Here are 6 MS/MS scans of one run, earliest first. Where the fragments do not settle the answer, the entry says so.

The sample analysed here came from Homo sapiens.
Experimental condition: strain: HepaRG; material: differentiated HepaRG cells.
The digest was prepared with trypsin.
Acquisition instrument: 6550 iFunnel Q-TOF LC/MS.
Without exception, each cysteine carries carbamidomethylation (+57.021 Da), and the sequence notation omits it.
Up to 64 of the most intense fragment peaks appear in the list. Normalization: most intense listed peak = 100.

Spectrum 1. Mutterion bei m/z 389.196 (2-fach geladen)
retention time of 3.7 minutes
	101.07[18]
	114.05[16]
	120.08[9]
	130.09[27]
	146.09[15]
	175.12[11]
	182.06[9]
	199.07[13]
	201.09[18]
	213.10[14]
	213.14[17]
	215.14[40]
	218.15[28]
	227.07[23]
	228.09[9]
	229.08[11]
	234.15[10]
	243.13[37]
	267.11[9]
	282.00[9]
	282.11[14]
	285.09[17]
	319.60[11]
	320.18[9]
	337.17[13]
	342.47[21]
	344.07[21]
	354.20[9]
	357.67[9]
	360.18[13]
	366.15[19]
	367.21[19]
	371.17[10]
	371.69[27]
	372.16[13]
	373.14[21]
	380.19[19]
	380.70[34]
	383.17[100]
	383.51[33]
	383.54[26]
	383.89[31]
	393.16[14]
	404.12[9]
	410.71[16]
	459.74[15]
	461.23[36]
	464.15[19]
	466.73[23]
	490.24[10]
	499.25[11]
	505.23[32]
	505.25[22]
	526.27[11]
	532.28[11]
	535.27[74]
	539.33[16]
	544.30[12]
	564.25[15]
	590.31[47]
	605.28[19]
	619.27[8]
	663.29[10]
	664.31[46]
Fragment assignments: no assignments
Peptide: no reliable match

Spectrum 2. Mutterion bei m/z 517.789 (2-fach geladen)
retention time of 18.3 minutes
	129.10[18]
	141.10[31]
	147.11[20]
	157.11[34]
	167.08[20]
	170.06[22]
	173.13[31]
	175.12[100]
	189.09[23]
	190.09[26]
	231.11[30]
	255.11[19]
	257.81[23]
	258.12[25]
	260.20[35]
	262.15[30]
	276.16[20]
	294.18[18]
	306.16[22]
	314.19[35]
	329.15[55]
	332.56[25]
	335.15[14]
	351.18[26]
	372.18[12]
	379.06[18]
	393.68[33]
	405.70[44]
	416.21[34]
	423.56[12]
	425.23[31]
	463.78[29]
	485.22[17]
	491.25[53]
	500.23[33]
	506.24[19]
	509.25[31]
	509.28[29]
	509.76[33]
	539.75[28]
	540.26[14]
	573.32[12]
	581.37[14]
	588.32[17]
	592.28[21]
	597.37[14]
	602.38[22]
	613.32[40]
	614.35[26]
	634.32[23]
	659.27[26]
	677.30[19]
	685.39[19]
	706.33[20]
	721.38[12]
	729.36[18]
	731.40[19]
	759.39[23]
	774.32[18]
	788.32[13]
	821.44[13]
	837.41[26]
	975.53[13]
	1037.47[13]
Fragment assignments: y1 = 175.12 | y6 = 731.40 | b4 = 506.24 | y1-H2O = 157.11 | b6-H2O = 729.36 | precursor-NH3(2+) = 509.28
Peptide: RFSDIQIR 25%

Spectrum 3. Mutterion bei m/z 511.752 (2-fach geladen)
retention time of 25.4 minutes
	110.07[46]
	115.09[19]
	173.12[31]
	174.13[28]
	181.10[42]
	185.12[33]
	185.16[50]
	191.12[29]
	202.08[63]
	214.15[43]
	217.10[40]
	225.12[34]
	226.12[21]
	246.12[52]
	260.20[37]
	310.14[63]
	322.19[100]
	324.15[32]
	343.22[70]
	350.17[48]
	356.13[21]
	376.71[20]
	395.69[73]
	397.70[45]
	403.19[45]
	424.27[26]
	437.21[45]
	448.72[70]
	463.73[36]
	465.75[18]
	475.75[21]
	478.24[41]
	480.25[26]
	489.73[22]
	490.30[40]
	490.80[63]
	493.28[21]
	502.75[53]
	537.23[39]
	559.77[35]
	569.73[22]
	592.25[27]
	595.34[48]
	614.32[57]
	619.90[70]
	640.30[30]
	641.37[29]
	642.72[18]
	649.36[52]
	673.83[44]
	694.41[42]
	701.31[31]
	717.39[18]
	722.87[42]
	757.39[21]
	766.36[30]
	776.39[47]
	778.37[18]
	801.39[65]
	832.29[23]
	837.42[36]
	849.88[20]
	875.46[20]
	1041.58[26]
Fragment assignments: y2 = 322.19 | y3 = 437.21 | y5 = 649.36 | y7 = 875.46 | b6 = 701.31 | b3-CH4SO = 310.14 | b3-H2O = 356.13 | a2 = 217.10 | precursor-H2O(2+) = 502.75
Peptide: M(+15.99)PELVDFR 90%
PTMs: oxidation on M1
Cleavages seen: 4 of 7
Taxon: Homo sapiens

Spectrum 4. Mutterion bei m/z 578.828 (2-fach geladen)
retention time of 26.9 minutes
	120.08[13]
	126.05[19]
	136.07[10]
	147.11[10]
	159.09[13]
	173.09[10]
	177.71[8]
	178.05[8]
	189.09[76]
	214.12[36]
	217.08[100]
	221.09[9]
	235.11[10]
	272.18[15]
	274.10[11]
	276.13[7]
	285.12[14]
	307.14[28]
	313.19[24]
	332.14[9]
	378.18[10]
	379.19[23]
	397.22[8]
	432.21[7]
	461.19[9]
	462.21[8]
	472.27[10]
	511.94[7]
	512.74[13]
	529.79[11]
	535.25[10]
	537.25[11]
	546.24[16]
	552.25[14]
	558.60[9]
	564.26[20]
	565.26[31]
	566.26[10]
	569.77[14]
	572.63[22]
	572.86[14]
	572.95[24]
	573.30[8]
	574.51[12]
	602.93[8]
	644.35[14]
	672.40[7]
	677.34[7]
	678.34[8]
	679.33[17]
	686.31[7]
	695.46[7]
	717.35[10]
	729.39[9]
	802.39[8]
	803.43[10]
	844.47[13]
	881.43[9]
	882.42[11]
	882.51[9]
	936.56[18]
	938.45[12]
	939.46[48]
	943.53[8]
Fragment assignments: no assignments
Peptide: not identified

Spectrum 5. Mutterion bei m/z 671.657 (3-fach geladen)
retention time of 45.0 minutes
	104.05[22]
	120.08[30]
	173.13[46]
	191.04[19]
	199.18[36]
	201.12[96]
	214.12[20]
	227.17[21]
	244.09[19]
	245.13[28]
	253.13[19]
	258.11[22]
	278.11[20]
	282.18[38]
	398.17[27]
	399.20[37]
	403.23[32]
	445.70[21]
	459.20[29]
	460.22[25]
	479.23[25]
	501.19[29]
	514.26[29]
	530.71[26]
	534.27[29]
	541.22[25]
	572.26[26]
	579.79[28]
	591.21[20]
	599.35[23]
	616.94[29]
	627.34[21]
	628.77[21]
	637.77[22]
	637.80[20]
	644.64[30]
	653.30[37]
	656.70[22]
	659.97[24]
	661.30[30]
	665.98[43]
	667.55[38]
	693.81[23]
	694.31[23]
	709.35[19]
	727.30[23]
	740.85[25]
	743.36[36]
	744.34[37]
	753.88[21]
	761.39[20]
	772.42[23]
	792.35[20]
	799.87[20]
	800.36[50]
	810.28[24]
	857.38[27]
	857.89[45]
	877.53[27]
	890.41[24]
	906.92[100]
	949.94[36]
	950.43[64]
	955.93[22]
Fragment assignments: no assignments
Peptide: unassigned

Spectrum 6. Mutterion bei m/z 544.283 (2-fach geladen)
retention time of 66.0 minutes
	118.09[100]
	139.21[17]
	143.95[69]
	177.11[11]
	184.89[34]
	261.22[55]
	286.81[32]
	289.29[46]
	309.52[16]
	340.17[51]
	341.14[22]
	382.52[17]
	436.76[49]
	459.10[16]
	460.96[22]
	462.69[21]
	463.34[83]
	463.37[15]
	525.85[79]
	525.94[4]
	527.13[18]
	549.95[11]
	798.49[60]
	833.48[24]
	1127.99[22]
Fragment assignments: no assignments
Peptide: no peptide assigned